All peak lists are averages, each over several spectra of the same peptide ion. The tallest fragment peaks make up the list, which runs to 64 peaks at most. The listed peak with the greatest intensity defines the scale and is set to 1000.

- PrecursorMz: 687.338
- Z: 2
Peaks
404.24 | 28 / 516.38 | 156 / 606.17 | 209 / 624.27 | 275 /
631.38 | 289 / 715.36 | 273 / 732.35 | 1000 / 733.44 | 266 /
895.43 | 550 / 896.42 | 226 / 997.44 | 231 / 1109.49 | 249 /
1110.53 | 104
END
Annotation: y4 (516.38); y5 (631.38); y6 (732.35); y7 (895.43); y9 (1109.49); y10(2+) (606.17); b5-H2O (624.27); y6-NH3 or a6 (715.36); y6 13C (733.44); y7 13C (896.42); y9 13C (1110.53)
Shortlist:
#1 YTITYTDINNR (prob. 0.99)
Elemental formula: C60H92N16O21 | Theoretical neutral mass: 1372.6623 Da | Explained intensity: 93% | Order not fixed by the main ion series: I3-T4, I8-R11

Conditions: The sample under study is from Plasmodium falciparum. Ions fragmented via CID. The fragment scans are low resolution (about ±0.5 m/z).